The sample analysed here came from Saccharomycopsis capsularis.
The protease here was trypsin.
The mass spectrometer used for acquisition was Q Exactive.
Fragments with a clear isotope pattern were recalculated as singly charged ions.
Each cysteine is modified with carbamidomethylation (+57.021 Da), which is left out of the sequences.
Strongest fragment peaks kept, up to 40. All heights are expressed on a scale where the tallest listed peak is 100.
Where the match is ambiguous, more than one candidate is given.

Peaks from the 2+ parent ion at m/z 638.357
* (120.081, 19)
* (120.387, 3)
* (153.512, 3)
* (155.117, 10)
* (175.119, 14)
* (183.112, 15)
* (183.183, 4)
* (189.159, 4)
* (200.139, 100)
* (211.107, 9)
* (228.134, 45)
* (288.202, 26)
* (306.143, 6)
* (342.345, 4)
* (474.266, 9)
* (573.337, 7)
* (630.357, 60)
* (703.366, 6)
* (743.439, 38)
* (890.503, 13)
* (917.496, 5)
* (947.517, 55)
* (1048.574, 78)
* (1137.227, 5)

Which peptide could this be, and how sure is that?
NLTGFIGVGELR
How sure: 99%

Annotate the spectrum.
120.081,immonium F
175.119,y1
200.139,a2
211.107,b2-NH3
228.134,b2
288.202,y2
306.143,internal TGF
474.266,y4
573.337,y5
630.357,y6
703.366,b7
743.439,y7
890.503,y8
947.517,y9
1048.574,y10